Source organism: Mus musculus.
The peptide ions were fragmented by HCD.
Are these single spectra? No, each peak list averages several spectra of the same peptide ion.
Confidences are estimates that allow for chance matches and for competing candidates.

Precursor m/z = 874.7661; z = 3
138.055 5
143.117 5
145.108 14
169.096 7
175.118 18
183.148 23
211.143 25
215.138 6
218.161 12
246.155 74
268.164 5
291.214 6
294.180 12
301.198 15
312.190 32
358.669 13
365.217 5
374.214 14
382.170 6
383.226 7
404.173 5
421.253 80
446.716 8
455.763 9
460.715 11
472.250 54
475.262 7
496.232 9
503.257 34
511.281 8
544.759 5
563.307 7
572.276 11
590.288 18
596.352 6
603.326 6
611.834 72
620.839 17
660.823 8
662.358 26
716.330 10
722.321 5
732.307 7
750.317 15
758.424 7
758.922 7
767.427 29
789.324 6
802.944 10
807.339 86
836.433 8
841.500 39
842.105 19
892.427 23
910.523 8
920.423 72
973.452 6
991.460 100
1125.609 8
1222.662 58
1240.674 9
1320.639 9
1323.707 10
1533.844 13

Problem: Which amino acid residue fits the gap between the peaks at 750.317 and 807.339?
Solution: They sit 57.022 apart, and that matches glycine (G) (residue mass 57.021).

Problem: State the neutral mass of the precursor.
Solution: 2621.276 Da [(m/z − 1.00728) × 3].

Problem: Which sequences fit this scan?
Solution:
1. [iTRAQ4plex]-TQESC[Carbamidomethyl]GIAPLTPSQS[Phospho]PK[iTRAQ4plex]PEAR: 98%

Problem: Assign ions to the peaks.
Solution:
145.11 → cleaved tag
169.10 → AP internal
175.12 → y1
183.15 → PL-CO internal
211.14 → PL internal
215.14 → LT internal
218.16 → a1
246.16 → b1
294.18 → PLT-H2O internal
312.19 → PLT internal
374.21 → b2
383.23 → APLT internal
421.25 → y6^2+
455.76 → y7-H3PO4^2+
472.25 → y4
475.26 → a3
503.26 → b3
563.31 → y9-H3PO4^2+
572.28 → b4-H2O
590.29 → b4
596.35 → PK[iTRAQ4plex]PE internal
611.83 → y10-H3PO4^2+
660.82 → y10^2+
662.36 → y11-H3PO4^2+
722.32 → a5
732.31 → b5-H2O
750.32 → b5
767.43 → y13-H3PO4^2+
789.32 → b6-H2O
802.94 → y14-H3PO4^2+
807.34 → b6
841.50 → y6
842.11 → parent-H3PO4^3+
892.43 → a7
910.52 → y7-H3PO4
920.42 → b7
973.45 → b8-H2O
991.46 → b8
1125.61 → y9-H3PO4
1222.66 → y10-H3PO4
1320.64 → y10
1323.71 → y11-H3PO4
1533.84 → y13-H3PO4

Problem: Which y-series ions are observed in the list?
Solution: y1, y4, y6 and y10.

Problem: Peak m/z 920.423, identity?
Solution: m/z 920.423 is assigned as b7, that is, the first 7 residues (TQESCGI), charge 1+.

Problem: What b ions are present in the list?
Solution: b1, b2, b3, b4, b5, b6, b7 and b8.